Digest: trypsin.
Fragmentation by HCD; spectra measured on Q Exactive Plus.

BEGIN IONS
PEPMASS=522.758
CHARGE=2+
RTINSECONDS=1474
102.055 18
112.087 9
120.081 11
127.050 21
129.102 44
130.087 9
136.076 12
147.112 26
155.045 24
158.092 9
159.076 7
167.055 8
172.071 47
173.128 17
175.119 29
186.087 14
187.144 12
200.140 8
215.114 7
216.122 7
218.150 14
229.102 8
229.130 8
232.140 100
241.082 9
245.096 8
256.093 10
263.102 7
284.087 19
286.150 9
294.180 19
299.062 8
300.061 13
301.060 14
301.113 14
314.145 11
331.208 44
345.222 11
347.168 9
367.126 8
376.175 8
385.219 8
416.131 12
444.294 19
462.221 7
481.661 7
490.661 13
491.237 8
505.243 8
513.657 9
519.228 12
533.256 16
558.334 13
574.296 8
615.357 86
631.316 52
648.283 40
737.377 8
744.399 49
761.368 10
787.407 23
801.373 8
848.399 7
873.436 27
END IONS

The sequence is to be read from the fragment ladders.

Precursor neutral mass is 1043.501 Da (m/z 522.758, charge state 2+).

From a start of water plus a proton (19.018), the y ions read from the C-terminal end:
y1 175.119: +156.101 = R
y2 232.140: +57.021 = G
y3 331.208: +99.068 = V
y4 444.294: +113.086 = L/I
y5 558.334: +114.040 = N
y6 615.357: +57.023 = G
y7 744.399: +129.042 = E
y8 873.436: +129.037 = E
From the end of the y ladder to the whole peptide (MH+): 171.07 = possibly G + N (order not shown)

Reading from the N-terminal end, the b series starts at a proton (1.007):
b2 172.071: +171.064 = possibly G + N (order not shown)
b3 301.113: +129.042 = E

Reading, N- to C-terminus: [171.064 Da]EEGNLVGR (unresolved stretches are given as masses). Mass does not tell L from I, so L stands for either.

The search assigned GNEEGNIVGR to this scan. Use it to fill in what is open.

GN accounts for the 171.064 gap (calc. 171.064).
Peptide mass: 1043.500 Da (calculated).

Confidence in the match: almost certain, 99%
Marked peaks: [(102.055, "immonium E"), (112.087, "immonium R-NH3"), (155.045, "b2-NH3"), (158.092, "y1-NH3"), (172.071, "b2"), (175.119, "y1"), (215.114, "y2-NH3"), (232.140, "y2"), (284.087, "b3-NH3"), (301.113, "b3"), (331.208, "y3"), (444.294, "y4"), (558.334, "y5"), (615.357, "y6"), (744.399, "y7"), (873.436, "y8")]